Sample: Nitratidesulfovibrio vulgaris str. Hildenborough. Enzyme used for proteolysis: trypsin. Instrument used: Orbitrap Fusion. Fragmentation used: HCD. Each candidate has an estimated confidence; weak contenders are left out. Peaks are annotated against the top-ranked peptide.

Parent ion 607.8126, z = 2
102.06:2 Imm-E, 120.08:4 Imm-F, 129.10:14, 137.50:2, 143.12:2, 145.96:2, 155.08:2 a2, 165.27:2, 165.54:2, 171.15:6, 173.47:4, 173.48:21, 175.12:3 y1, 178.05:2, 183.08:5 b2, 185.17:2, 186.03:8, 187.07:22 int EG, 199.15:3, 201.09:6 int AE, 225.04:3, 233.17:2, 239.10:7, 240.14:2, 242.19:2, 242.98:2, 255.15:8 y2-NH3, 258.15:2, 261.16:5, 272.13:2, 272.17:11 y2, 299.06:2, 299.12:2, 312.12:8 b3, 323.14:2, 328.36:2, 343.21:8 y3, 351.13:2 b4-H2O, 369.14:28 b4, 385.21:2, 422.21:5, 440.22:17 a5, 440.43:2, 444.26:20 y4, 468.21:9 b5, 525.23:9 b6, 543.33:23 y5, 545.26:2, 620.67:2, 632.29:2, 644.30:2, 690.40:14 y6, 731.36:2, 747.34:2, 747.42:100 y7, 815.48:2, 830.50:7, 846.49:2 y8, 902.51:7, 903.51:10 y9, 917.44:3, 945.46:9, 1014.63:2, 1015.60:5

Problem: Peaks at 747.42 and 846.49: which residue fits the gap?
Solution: The observed gap, 99.07, agrees with the residue mass of valine (V), 99.07.

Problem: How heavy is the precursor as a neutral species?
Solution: 1213.611 Da, obtained as 2 × (m/z − 1.00728).

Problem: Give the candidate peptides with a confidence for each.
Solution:
1. [Gln->pyro-Glu]-QAEGVGFVTAPR (confidence 99%)

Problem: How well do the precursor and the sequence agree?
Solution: We calculate m/z 607.8118, so the error is +1.2 ppm.

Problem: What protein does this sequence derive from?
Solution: Periplasmic [NiFe] hydrogenase large subunit (hynA-1, Q72AS0), residues 467 to 478.

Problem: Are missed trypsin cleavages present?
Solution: No, none.

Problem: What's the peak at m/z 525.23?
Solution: m/z 525.23 represents b6, namely the first 6 residues (QAEGVG), charge 1+.